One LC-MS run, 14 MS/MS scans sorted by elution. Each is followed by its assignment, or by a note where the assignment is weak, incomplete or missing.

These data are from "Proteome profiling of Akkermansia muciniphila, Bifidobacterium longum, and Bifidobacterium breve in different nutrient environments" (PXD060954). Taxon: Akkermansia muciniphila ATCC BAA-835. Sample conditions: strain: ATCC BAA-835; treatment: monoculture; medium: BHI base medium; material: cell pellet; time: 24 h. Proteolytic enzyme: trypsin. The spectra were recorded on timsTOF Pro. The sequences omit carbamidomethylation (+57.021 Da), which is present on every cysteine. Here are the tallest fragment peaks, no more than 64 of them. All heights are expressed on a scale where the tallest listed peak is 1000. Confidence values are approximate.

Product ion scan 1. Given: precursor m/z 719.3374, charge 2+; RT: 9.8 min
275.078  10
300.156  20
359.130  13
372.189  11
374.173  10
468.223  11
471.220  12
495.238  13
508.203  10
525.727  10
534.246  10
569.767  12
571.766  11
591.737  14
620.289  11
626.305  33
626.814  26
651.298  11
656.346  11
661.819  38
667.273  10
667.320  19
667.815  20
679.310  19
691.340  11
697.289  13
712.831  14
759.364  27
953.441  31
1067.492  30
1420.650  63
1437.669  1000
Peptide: DALANGHGTEEAPR [high, 90%]
Molecular formula: C58H92N20O23; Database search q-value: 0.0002; Order taken from the database: G6-H7, G8-R14
Annotation: parent at 1437.67; y_13²⁺ at 661.82; y_12²⁺ at 626.31; y_9 at 953.44; y_10 at 1067.49; y_7 at 759.36; b_3 at 300.16; b_7 at 679.31; y_11²⁺ at 569.77; y_9-H2O²⁺ at 468.22; y_10²⁺ at 534.25; y_10-NH3²⁺ at 525.73

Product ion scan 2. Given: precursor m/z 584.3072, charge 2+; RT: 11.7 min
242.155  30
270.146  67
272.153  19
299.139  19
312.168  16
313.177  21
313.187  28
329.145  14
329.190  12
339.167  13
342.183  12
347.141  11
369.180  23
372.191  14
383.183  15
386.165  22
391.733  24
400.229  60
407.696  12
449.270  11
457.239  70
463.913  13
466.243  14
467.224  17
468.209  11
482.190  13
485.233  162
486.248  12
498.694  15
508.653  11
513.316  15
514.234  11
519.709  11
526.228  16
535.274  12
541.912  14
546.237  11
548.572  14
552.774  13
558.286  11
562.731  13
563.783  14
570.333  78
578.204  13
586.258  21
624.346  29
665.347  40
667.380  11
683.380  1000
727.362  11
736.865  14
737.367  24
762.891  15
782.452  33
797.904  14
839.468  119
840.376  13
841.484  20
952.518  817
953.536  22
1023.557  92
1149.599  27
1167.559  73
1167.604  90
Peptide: unassigned

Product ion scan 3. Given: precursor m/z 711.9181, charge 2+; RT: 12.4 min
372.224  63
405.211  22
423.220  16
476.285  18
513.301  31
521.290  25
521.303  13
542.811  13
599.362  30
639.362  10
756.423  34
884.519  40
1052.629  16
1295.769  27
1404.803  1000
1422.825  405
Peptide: QPLTVKPSSLPQK [high, 90%]
Molecular formula: C64H111N17O19; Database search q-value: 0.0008; Order taken from the database: Q1-P2, L3-V5, P7-L10, P11-K13
Annotation: parent at 1422.83; y_3 at 372.22; y_8 at 884.52; y_7 at 756.42; y_11²⁺ at 599.36; b_4-NH3 at 423.22; b_5-H2O at 521.30

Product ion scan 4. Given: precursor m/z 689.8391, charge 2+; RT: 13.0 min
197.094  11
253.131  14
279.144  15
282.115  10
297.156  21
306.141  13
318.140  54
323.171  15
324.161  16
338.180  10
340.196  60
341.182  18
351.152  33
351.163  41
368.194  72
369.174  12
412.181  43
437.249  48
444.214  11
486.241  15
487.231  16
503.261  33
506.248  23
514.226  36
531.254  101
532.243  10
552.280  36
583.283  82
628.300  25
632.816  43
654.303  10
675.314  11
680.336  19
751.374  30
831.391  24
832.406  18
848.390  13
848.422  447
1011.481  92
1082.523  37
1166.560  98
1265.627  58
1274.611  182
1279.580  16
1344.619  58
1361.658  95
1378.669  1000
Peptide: NVT[Dehydrated]AYPAQDVYR [high, 90%]
Molecular formula: C62H91N17O19; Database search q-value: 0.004; Order taken from the database: Y11-R12
Annotation: parent at 1378.67; y_7 at 848.42; b_5 at 531.25; y_8 at 1011.48; y_10²⁺ at 583.28; b_4 at 368.19; a_4 at 340.20; y_3 at 437.25; y_11²⁺ at 632.82; internal-PAQD at 412.18; b_4-NH3 at 351.16; y_9 at 1082.52; b_5-NH3 at 514.23; y_4 at 552.28; a_5 at 503.26; y_6 at 751.37; b_6 at 628.30; y_7-NH3 at 831.39; y_8²⁺ at 506.25; b_3 at 297.16; y_5 at 680.34; b_3-H2O at 279.14; b_2-NH3 at 197.09; y_2 at 338.18

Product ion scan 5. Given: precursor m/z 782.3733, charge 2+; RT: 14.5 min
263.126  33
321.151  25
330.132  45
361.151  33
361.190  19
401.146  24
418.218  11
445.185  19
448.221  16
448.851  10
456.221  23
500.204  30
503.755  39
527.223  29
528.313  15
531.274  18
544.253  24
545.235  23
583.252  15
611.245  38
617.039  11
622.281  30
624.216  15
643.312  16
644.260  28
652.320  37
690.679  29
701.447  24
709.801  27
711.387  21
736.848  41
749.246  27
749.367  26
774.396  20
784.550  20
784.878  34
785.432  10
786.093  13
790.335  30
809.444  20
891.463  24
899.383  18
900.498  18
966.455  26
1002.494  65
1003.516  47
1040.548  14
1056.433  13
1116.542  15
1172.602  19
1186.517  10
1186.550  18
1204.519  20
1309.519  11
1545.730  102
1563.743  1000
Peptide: GGFVSNPMDKPEASK [high, 85%]
Molecular formula: C67H106N18O23S; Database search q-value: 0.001; Order taken from the database: G1-V4, P7-M8, D9-K10, P11-K15
Annotation: parent at 1563.74; y_9 at 1002.49; b_6-H2O at 544.25; b_6-NH3 at 545.24; y_7 at 774.40; b_4 at 361.19; y_5 at 531.27; y_11-NH3 at 1186.55; b_5 at 448.22; y_12-NH3²⁺ at 643.31; y_10 at 1116.54

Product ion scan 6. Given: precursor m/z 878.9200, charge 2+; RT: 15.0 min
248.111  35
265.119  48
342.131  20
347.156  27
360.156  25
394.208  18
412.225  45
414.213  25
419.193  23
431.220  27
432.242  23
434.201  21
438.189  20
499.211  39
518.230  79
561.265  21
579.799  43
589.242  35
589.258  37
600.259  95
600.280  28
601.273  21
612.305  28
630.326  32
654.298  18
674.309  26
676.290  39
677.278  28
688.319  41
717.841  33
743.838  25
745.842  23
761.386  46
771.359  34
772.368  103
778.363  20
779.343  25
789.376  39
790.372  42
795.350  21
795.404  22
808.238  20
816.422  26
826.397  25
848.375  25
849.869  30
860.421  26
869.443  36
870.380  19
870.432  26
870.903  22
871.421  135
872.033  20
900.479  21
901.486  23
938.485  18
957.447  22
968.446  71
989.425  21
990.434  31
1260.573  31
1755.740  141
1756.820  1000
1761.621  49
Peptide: PDFSAASLPGDNPGANAR [low, 50%]
Annotation: parent at 1756.82; b_5 at 518.23; y_10 at 968.45; a_8 at 761.39; b_8 at 789.38; b_7 at 676.29; b_6 at 589.26; b_8-H2O at 771.36; b_3 at 360.16; y_4-NH3 at 414.21; a_6 at 561.27

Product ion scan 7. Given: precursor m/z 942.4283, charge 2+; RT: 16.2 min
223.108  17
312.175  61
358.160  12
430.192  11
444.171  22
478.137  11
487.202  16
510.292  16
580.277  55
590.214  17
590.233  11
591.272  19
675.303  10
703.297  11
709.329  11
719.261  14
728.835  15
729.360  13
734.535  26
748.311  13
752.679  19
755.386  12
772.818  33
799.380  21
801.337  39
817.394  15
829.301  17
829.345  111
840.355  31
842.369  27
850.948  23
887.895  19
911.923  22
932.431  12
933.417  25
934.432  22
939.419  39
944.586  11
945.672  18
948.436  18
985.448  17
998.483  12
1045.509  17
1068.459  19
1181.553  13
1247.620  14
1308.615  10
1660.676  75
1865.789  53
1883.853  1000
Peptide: ILGGSCDIEVMEMHHR [very high, 99%]
Molecular formula: C77H126N24O25S3; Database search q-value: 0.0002; Order taken from the database: G3-D7, M13-H14, H15-R16
Annotation: y_14²⁺ at 829.35; y_2 at 312.18; y_4 at 580.28; y_7 at 939.42; y_6 at 840.36; parent-H2O²⁺ at 933.42; y_9²⁺ at 591.27; y_8 at 1068.46; y_9 at 1181.55; b_7 at 703.30; y_5 at 709.33; a_7 at 675.30

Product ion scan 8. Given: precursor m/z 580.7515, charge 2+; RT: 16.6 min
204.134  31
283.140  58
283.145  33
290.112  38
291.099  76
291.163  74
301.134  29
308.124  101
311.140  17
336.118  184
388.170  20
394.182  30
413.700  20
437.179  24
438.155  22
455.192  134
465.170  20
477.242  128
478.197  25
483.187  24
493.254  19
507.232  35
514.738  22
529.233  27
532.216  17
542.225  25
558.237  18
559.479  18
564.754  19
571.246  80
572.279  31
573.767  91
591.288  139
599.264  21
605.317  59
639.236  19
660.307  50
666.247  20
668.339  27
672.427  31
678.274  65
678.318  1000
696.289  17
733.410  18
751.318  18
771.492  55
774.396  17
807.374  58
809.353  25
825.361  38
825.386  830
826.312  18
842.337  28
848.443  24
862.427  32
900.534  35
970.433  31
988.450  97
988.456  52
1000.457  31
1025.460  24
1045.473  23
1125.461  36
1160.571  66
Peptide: N[Deamidated]GYFSNWSGK [very high, 99%]
Molecular formula: C53H69N13O17; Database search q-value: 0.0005; Order taken from the database: G9-K10
Annotation: y_6 at 678.32; y_7 at 825.39; b_3 at 336.12; y_5 at 591.29; a_4 at 455.19; y_4 at 477.24; a_3 at 308.12; y_8 at 988.45; y_3 at 291.16; y_7-H2O at 807.37; y_6-H2O at 660.31; internal-YF-CO at 283.15; y_2 at 204.13; y_8-H2O at 970.43; b_4 at 483.19; y_9 at 1045.47; b_6-H2O at 666.25; internal-YF at 311.14

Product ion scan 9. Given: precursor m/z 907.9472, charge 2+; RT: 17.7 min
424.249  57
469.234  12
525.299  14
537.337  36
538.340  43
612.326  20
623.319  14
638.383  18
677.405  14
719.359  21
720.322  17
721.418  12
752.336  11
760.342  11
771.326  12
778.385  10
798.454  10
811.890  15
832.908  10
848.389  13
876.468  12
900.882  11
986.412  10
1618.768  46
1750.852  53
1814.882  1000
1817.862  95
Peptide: PVVQITTGTM[Oxidation]CHLDAR [high, 85%]
Molecular formula: C75H127N23O25S2; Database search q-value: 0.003; Order taken from the database: P1-V2, T7-R16
Annotation: parent at 1814.88; b_4 at 424.25; y_14 at 1618.77; b_5 at 537.34; b_13-NH3²⁺ at 719.36; b_6 at 638.38; b_15-H2O²⁺ at 811.89; b_7-H2O at 721.42; y_13²⁺ at 760.34

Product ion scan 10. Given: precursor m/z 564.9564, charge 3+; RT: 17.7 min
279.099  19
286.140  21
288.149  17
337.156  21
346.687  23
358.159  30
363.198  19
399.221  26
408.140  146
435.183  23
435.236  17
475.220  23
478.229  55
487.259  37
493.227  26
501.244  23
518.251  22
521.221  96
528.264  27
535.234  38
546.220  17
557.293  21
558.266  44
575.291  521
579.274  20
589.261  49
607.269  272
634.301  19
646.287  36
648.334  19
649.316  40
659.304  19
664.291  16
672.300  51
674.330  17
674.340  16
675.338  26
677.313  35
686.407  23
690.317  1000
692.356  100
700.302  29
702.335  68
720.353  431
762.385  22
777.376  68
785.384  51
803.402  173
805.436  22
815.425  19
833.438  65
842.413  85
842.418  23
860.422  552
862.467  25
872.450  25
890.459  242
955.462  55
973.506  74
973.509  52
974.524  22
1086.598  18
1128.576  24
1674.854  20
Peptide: AKYDEILGLDGT[Dehydrated]PYR [high, 90%]
Molecular formula: C77H117N19O24; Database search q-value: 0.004; Order taken from the database: A1-Y3, G11-T12, P13-R15
Annotation: y_6 at 690.32; y_8 at 860.42; y_5 at 575.29; b_6 at 720.35; b_5 at 607.27; b_8 at 890.46; y_7 at 803.40; internal-YDE at 408.14; a_6 at 692.36; internal-YDEI at 521.22; b_7 at 833.44; b_4 at 478.23; y_9 at 973.51; y_7-H2O at 785.38; b_5-H2O at 589.26; y_5-NH3 at 558.27; y_9²⁺ at 487.26; internal-DEI at 358.16; internal-LGLD at 399.22; b_8-H2O at 872.45; a_8 at 862.47; y_8-H2O at 842.42; y_4-NH3 at 501.24; internal-GLD at 286.14; a_5 at 579.27; b_3 at 363.20; internal-YD at 279.10; b_7-H2O at 815.43; y_10 at 1086.60; y_3 at 435.24; y_5²⁺ at 288.15

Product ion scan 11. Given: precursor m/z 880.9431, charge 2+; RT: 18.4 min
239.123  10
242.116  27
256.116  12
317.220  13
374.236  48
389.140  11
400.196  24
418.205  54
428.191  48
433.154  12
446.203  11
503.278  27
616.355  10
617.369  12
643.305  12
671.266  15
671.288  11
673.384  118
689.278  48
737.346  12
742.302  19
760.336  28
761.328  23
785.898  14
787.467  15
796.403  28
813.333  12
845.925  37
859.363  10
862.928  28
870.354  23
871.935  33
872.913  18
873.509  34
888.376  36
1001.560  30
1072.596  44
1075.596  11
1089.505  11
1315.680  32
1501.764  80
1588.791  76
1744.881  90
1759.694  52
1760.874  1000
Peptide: ATSWN[Deamidated]QAQSLGLEGLGK [high, 85%]; alternatively ATSWNQ[Deamidated]AQSLGLEGLGK [very low, 10%]
Molecular formula: C76H121N21O27; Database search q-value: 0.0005; Order taken from the database: A1-T2, N5-Q6, S9-L10, L15-K17
Annotation (top candidate): parent at 1760.87; y_7 at 673.38; y_14 at 1501.76; y_15 at 1588.79; a_4 at 418.21; y_4 at 374.24; b_6 at 689.28; b_4-H2O at 428.19; y_11 at 1072.60; b_8 at 888.38; y_9 at 873.51; parent-H2O²⁺ at 871.94; y_13 at 1315.68; y_10 at 1001.56; b_7 at 760.34; b_3-H2O at 242.12; y_5 at 503.28; b_7-H2O at 742.30; y_15-H2O²⁺ at 785.90; y_3 at 317.22; b_4 at 446.20; b_6-H2O at 671.29; y_6 at 616.36

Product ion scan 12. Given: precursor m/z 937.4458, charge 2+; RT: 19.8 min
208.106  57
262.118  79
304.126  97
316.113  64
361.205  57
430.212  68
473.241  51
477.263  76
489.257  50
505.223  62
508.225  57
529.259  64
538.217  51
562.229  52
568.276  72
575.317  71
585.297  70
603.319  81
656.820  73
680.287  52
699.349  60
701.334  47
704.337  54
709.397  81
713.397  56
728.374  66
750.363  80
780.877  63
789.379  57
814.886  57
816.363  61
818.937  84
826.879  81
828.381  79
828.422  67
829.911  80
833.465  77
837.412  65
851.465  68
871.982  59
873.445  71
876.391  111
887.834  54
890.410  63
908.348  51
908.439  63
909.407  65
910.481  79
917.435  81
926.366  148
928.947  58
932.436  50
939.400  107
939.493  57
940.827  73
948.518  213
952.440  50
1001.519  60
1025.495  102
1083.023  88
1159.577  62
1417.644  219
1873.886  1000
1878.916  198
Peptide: VFEEGFGCPGLIAVHQN [moderate, 80%]
Annotation: y_9 at 948.52; b_8 at 926.37; y_12²⁺ at 656.82; y_5 at 568.28; y_8 at 851.47; b_4 at 505.22; b_8-H2O at 908.35

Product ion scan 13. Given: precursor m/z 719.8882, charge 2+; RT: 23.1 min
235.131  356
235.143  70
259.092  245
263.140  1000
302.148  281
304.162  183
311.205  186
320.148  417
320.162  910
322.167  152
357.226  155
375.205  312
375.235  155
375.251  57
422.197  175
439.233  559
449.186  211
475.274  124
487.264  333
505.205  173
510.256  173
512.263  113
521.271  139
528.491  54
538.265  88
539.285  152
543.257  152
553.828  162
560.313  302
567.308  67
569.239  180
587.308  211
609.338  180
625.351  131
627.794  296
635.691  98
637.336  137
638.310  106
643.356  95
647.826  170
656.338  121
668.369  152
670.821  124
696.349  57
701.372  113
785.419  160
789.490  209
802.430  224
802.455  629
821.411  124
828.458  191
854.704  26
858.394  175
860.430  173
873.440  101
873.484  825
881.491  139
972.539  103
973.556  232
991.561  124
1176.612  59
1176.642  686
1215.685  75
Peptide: YVGFVAPNLW[Dioxidation]IK [very low, 35%]
Annotation: b_2 at 263.14; b_3 at 320.16; y_7 at 873.48; y_10 at 1176.64; y_6 at 802.46; internal-GFVA at 375.21; y_9²⁺ at 560.31; b_3-H2O at 302.15; a_6 at 609.34; y_6-NH3 at 785.42; internal-PNLW[Dioxidation] at 543.26; b_6 at 637.34; internal-PNLW[Dioxidation]I at 656.34; y_8 at 972.54; a_2 at 235.14

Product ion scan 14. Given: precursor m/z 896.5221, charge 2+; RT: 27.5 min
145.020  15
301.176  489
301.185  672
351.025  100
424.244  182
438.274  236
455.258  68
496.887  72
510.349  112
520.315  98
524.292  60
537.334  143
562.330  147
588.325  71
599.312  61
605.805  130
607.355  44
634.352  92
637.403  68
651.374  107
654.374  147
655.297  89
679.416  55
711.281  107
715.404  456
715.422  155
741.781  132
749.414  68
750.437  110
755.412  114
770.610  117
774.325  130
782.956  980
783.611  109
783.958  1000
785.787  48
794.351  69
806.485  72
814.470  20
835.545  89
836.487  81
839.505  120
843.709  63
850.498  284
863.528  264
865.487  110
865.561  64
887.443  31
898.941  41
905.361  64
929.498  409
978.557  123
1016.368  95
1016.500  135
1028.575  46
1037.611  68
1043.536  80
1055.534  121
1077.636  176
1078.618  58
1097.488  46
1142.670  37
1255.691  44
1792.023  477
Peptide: NIPLVNLVDVPGFLPGK [very high, 99%]
Molecular formula: C85H138N20O22; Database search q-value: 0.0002; Order taken from the database: P3-L4, P11-L14, P15-K17
Annotation: y_15²⁺ at 782.96; y_3 at 301.19; parent at 1792.02; y_9 at 929.50; b_8 at 863.53; b_4 at 438.27; b_10 at 1077.64; y_7 at 715.42; y_11-H2O²⁺ at 562.33; b_5 at 537.33; b_9 at 978.56; y_16²⁺ at 839.51; b_6 at 651.37; b_5-NH3 at 520.32; b_6-NH3 at 634.35; y_10 at 1028.58; y_12 at 1255.69; y_8 at 814.47